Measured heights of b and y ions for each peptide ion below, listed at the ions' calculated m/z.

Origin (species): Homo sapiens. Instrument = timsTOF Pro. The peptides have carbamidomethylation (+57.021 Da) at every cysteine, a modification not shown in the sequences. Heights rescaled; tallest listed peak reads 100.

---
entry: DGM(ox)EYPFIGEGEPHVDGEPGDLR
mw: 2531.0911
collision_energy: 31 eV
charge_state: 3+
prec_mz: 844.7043
mz_values: [288.203,320.091,449.134,557.304,596.291,612.197,689.323,753.845,782.355,788.325,838.897,856.318,858.395,960.958,969.402,1026.424,1042.490,1107.011,1191.575,1341.530]
intensity_values: [29,10,20,20,17,100,27,29,32,11,19,15,20,45,28,29,23,15,9,12]
ann: ["y2","b3","b4","y5","y11++","b5","y13++","y14++","y15++","b14++","y16++","b7","y8","y18++","b8","b9","y19++","y20++","y11","b12"]

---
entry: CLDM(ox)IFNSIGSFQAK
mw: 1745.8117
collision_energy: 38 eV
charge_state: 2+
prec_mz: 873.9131
mz_values: [493.277,580.309,637.330,649.268,750.414,796.337,837.446,951.489,1098.558]
intensity_values: [64,69,34,64,61,100,35,63,53]
ann: ["y4","y5","y6","b5","y7","b6","y8","y9","y10"]

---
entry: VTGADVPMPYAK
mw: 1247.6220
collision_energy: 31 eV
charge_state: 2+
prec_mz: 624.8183
mz_values: [329.182,444.209,478.266,609.307,706.359,805.428,920.455,991.492,1048.513,1149.561]
intensity_values: [19,86,45,47,100,36,33,25,5,21]
ann: ["b4","b5","y4","y5","y6","y7","y8","y9","y10","y11"]

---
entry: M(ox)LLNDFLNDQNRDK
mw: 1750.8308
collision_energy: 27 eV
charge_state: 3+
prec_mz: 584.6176
mz_values: [374.211,418.241,445.210,501.752,575.286,603.281,632.799,660.342,689.821,746.363,750.349,775.369,802.905,889.412,1002.496]
intensity_values: [36,43,57,45,53,44,62,32,68,100,68,55,43,4,37]
ann: ["b3","y3","y7++","y8++","y9++","b5","y10++","y5","y11++","y12++","b6","y6","y13++","y7","y8"]